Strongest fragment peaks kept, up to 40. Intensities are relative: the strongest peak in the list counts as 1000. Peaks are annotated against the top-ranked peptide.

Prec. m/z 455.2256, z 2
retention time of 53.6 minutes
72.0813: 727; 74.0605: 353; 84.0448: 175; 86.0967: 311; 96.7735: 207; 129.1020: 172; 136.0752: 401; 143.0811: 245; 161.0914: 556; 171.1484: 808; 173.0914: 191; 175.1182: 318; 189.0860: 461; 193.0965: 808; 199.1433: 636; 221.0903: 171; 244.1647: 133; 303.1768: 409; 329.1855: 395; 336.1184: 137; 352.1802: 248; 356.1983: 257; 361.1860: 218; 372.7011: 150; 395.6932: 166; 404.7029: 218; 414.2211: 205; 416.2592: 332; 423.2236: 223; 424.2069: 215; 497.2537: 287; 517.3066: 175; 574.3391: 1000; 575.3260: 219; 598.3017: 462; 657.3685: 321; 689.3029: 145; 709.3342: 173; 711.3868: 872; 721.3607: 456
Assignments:
175.1182: y(1)
303.1768: y(3)
416.2592: y(4)
517.3066: y(5)
721.3607: y(7)
361.1860: y(7)^2
404.7029: y(8)^2
189.0860: b(2)
336.1184: b(3)
657.3685: y(7)-CH4SO
329.1855: y(7)-CH4SO^2
352.1802: y(7)-H2O^2
372.7011: y(8)-CH4SO^2
395.6932: y(8)-H2O^2
74.0605: a(1)
161.0914: a(2)
423.2236: prec-CH4SO^2
86.0967: imm L/I
Hits:
  TSM[Oxidation]GTLGAR	0.99
Molecular formula: C35H64N12O14S; Mass error: -2.1 ppm; Explained intensity: 39%; Bond coverage: 7 of 8; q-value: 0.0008; Stretches of unproven order: G7-A8

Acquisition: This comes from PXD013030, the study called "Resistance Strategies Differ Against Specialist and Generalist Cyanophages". Recorded for this sample: organism: Synechococcus; treatment: cyanophage infection. The peptides result from digestion with trypsin. Mass spectrometer: Q Exactive. Fragmentation method: HCD.